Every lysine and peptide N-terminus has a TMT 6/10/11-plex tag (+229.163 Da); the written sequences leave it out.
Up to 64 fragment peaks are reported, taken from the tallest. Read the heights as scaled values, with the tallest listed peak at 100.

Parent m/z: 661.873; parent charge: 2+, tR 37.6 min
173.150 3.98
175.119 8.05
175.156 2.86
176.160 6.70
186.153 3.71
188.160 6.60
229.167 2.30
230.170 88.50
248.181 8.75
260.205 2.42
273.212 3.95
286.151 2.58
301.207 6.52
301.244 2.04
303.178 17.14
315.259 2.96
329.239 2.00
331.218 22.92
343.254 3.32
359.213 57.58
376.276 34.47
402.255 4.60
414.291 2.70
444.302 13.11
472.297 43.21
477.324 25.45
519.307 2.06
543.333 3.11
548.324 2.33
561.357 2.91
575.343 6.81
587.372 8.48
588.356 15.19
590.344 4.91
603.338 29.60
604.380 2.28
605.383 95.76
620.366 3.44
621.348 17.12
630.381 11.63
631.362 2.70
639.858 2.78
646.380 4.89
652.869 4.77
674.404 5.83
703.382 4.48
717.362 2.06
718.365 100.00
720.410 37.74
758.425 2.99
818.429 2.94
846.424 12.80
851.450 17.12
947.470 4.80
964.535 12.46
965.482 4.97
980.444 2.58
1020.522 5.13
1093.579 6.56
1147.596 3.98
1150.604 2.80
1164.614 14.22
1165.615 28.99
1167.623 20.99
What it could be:
#1 ELMDQTK: 0.50
#2 EIMDQTK: 0.50
The sequence fits with Ile and with Leu.
Measured neutral mass: 1321.731 Da
Labelled peaks, taking the likeliest candidate:
230.170 → tag ion
331.218 → a1
359.213 → b1
376.276 → y1
444.302 → a2
472.297 → b2
477.324 → y2
575.343 → a3
587.372 → y3-H2O
588.356 → y3-NH3
603.338 → b3
605.383 → y3
652.869 → precursor-H2O(2+)
703.382 → y4-NH3
718.365 → b4
720.410 → y4
818.429 → a5
846.424 → b5
851.450 → y5
947.470 → b6
964.535 → y6

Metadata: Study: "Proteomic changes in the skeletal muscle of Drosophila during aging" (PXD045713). Sample origin: Drosophila melanogaster. The study asks how the skeletal muscle proteome of Drosophila changes with age, as part of work on the ubiquitin-conjugating enzyme UBE2D/eff in proteostasis. Thoraces from young (1-week) and old (8-week) male w1118 flies (5 biological replicates each) were TMT-labelled, pooled and fractionated, so every run holds all samples. Sample details: run type: fraction series; strain: w1118; material: thorax (skeletal muscle), male; mixed conditions: age 1 week and 8 weeks; fraction: 11. The peptides result from digestion with trypsin. Mass spectrometer: Orbitrap Fusion. Fragmentation method: HCD.